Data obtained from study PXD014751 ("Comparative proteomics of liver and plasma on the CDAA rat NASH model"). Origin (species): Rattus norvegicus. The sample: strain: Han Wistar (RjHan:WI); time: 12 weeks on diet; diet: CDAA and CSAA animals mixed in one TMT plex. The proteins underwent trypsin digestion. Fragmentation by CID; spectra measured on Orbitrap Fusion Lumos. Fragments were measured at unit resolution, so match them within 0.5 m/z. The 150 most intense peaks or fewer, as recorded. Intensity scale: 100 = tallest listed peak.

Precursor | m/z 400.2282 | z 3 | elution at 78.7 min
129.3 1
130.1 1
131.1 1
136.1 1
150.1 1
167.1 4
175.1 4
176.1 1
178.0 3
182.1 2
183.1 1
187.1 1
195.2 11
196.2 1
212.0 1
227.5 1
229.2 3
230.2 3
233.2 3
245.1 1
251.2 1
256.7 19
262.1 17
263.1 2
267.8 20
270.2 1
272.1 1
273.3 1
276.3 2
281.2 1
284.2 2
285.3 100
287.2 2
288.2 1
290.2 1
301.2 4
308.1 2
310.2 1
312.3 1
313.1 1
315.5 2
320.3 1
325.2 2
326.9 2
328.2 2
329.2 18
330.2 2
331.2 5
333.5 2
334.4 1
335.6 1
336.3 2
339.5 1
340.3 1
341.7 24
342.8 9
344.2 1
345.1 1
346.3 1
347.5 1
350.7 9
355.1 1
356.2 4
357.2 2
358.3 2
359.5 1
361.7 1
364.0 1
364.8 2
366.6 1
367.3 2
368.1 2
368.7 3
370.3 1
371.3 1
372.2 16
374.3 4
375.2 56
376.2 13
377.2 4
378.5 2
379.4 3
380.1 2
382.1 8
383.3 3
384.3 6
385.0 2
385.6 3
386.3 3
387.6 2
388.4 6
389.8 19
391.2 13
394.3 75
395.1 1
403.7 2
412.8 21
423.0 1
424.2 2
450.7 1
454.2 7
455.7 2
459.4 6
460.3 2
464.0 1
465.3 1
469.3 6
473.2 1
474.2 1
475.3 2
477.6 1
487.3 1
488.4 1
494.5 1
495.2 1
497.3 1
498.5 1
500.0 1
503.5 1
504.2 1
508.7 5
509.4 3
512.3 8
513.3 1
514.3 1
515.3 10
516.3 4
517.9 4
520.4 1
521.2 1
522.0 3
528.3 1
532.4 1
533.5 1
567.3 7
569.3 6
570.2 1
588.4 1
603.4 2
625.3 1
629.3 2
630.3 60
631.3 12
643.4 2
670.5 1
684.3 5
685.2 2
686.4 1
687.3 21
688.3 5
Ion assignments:
175.1 → y1+ +R
262.1 → y2+ +S
375.2 → y3+ +L
512.3 → y4+ +H
256.7 → y4++
569.3 → y5+ +G
285.3 → y5++
684.3 → y6+ +D
331.2 → b1+ +(tmt)-T
515.3 → b3+ +AL
630.3 → b4+ +D
687.3 → b5+ +G
412.8 → b6++ +H
384.3 → b2-H2O+
374.3 → a2+
394.3 → prec-H2O+++
376.2 → y3+ isotope
513.3 → y4+ isotope
516.3 → b3+ isotope
570.2 → y5+ isotope
631.3 → b4+ isotope
685.2 → y6+ isotope
688.3 → b5+ isotope
Possible peptides:
* (tmt)-TALDGHLSR, 0.99
Monoisotopic mass: 1197.6669 Da
Mass error: -3.4 ppm
Share of listed intensity explained: 55%
Bond coverage: 7 of 8
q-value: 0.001
Protein match: Synaptobrevin homolog YKT6 (Ykt6, Q5EGY4)
Location: 121-129
Residues whose order the peaks leave open: A2-L3